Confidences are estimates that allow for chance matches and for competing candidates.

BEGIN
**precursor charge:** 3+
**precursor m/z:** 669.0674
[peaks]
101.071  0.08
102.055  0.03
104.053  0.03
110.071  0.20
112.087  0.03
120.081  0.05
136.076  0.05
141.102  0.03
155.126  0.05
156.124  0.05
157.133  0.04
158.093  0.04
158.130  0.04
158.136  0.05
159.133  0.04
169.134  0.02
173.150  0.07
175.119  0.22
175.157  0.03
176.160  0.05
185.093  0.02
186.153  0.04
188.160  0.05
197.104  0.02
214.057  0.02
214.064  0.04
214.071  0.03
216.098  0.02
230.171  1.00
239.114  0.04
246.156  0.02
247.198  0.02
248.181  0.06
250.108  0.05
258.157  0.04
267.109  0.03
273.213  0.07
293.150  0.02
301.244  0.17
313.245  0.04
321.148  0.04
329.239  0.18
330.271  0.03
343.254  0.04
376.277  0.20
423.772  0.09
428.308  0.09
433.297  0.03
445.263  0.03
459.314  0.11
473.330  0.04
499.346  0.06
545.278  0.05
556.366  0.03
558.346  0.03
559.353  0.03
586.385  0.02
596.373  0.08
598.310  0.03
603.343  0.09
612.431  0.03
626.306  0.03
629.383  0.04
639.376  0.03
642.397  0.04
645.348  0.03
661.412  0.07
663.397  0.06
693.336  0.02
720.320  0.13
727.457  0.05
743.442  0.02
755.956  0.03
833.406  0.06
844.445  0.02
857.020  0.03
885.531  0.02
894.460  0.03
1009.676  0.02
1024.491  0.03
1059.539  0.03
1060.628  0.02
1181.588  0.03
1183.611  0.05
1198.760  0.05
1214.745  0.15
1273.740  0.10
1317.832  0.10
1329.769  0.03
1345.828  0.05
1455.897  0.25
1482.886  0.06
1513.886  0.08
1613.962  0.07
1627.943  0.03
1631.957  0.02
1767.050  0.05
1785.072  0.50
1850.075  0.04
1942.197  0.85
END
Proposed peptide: [+229.1629]-VVALDK[+229.1629]NFHM[+15.9949]K[+229.1629]
How sure: 0.99
Also possible: none close
Modifications: a TMT 6/10/11-plex tag on the N-terminus, a TMT 6/10/11-plex tag on K6, oxidation on M10 and a TMT 6/10/11-plex tag on K11 | Elemental formula: C83[13C]12H156N19[15N]3O22S | Monoisotopic mass: 2004.1799 Da | Share of listed intensity explained: 37% | Backbone bonds with an ion: 9 of 10 | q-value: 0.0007 | Protein match: Zyxin (ZYX, Q15942) | Protein positions: 523-533 | Protein's organism: Homo sapiens | Observed mass: 2004.180 Da
Interpreted peaks:
  104.053 immonium M
  110.071 immonium H
  120.081 immonium F
  230.171 whole tag
  301.244 a1
  329.239 b1
  376.277 y1
  428.308 b2
  459.314 y2-CH4SO
  499.346 b3
  596.373 y3-CH4SO
  612.431 b4
  663.397 prec-NH3+++
  727.457 b5
  743.442 y4-CH4SO
  1198.760 b7
  1214.745 y6-CH4SO
  1317.832 a8
  1329.769 y7-CH4SO
  1345.828 b8
  1482.886 b9
  1513.886 y9-CH4SO

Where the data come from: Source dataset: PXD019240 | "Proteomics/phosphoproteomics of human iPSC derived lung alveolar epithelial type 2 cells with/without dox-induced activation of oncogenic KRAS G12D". Sample source (organism): Homo sapiens. Sample conditions: strain: iPSC line with NKX2-1 GFP and SFTPC tdTomato reporters; material: iPSC-derived alveolar epithelial type 2 cells; genotype: doxycycline-inducible KRAS G12D in AAVS1; extract: whole proteome; tmt mix: doxycycline vs vehicle. Enzyme used for proteolysis: trypsin. Measured on Q Exactive HF-X. Note that fragments of known charge are reported as if singly charged.